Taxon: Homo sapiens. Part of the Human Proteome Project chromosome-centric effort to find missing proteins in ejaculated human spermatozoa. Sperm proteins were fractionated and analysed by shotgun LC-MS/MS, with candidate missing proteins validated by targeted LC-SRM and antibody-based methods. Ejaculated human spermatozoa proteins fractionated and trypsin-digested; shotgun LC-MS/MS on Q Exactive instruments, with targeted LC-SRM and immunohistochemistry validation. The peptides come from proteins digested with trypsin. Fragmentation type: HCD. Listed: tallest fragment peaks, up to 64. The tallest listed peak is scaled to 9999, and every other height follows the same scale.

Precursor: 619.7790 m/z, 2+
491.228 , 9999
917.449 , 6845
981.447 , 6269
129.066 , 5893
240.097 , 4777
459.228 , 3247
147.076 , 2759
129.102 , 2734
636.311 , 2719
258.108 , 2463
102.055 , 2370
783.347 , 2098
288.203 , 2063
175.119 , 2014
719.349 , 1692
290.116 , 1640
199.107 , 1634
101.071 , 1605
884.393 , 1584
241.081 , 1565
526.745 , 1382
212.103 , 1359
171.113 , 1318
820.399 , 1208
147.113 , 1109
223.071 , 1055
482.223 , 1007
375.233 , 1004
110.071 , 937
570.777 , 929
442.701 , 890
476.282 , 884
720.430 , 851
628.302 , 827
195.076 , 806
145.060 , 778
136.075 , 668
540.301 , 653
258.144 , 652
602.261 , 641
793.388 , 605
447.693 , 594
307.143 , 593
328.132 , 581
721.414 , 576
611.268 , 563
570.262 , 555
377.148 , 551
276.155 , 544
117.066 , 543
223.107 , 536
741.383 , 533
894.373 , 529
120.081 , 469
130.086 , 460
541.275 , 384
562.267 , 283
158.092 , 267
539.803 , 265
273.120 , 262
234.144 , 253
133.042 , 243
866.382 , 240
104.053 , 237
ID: EQPTM[+15.9949]C[+57.0215]TSLR, secure
PTMs: oxidation on M5 and carbamidomethylation on C6; Calculated mass: 1237.5431 Da; Precursor mass error: +0.3 ppm; Intensity explained: 64%; Bond coverage: 8 of 9; Protein: Sperm microtubule inner protein 6 (SPMIP6, Q8NCR6); Taxon: Homo sapiens; Precursor neutral mass: 1237.543 Da; Residues whose order the peaks leave open: E1-Q2
Explained peaks: immonium Q = 101.071, a1 = 102.055, immonium M = 104.053, immonium C(cam) = 133.042, y1-17 = 158.092, internal PT-28 = 171.113, y1 = 175.119, internal PT = 199.107, b2-18 = 240.097, b2-17 = 241.081, b2 = 258.108, y2 = 288.203, y3 = 375.233, y7^2+ = 442.701, y8-64^2+ = 459.228, y4 = 476.282, y8-18^2+ = 482.223, y8^2+ = 491.228, p-17^2+ = 611.268, y5 = 636.311, y6-64 = 719.349, y6 = 783.347, y7-64 = 820.399, y7-18 = 866.382, y7 = 884.393, y8-64 = 917.449, y8 = 981.447